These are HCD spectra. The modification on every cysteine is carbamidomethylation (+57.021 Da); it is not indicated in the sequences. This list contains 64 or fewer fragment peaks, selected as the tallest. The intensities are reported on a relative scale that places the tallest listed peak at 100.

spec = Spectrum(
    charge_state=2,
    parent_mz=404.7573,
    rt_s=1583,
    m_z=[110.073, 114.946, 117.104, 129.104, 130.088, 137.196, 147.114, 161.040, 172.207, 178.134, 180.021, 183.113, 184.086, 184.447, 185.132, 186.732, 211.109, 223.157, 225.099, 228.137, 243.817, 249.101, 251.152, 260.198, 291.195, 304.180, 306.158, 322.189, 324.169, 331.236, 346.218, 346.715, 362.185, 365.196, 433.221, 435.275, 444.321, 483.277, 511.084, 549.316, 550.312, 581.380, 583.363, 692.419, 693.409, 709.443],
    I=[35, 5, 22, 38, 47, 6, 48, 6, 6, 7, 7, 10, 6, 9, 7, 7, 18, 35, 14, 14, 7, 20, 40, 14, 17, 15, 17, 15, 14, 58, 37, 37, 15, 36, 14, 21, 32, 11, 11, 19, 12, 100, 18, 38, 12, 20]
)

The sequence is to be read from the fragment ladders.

The precursor sits at m/z 404.7573 with charge 2+, so the neutral mass is 807.500 Da.

y fragments, read from the C-terminus, starting with one water and one proton (19.018):
y1 147.114: +128.096 = K
y2 260.198: +113.084 = L/I
y3 331.236: +71.038 = A
y4 444.321: +113.085 = L/I
y5 581.380: +137.059 = H
y6 709.443: +128.063 = Q
MH+ minus the last y ion: 99.06 = V

b ions in order from the N-terminus, measured from a proton (1.007):
b2 228.137: +227.130 = perhaps A + R, or L/I + N, or Q + V (order unknown)
b3 365.196: +137.059 = H
b5 549.316: +184.120 = perhaps A + L/I (order unknown)
(MH+ - H2O) less the final b ion: 241.18 = perhaps K + L/I (order unknown)

Result: VQHIALK, 807.497 Da (calculated). Telling L from I takes more than these masses.

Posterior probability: 0.99
Annotated peaks:
* 581.380 = y5
* 331.236 = y3
* 147.114 = y1
* 130.088 = y1-NH3
* 251.152 = int. HI
* 129.104 = y1-H2O
* 692.419 = y6-NH3
* 346.715 = y6-NH3++
* 365.196 = b3
* 223.157 = int. HI-CO
* 110.073 = H immonium
* 444.321 = y4
* 435.275 = int. HIAL
* 709.443 = y6
* 549.316 = b5
* 211.109 = b2-NH3
* 291.195 = y5++
* 322.189 = int. HIA
* 260.198 = y2
* 228.137 = b2